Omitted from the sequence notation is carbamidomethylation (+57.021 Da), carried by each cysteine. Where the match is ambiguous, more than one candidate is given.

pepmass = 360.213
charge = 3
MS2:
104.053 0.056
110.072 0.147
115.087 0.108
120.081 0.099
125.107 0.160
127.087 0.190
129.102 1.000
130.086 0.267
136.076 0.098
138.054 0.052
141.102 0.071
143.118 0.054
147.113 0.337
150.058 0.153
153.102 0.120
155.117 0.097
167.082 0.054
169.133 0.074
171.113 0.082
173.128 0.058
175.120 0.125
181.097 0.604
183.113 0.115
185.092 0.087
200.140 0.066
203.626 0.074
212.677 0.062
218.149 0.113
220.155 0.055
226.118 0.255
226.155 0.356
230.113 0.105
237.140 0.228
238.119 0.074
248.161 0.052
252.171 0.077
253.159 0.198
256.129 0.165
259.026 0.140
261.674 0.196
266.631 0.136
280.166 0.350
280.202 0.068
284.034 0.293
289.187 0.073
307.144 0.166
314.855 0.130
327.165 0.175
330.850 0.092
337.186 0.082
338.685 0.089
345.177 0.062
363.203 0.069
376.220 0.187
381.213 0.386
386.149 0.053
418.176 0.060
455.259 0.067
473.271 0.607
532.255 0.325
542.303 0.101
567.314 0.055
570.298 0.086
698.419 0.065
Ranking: {"VPSPPKPQTK": "99%"}
Share of listed intensity explained: 34%
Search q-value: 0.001
Species: Mus musculus
Observed mass: 1077.617 Da
Order not shown by the fragments: V1-P4, P5-K6
Fragment matches: 129.102 y1-H2O, 130.086 y1-NH3, 147.113 y1, 169.133 a2, 237.140 y4++, 248.161 y2, 327.165 int PQT, 363.203 b4-H2O, 376.220 y3, 381.213 b4, 455.259 y4-H2O, 473.271 y4, 698.419 y6

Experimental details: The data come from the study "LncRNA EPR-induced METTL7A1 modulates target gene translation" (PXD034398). Sample from Mus musculus. Enzyme: trypsin. MS/MS acquired on Q Exactive.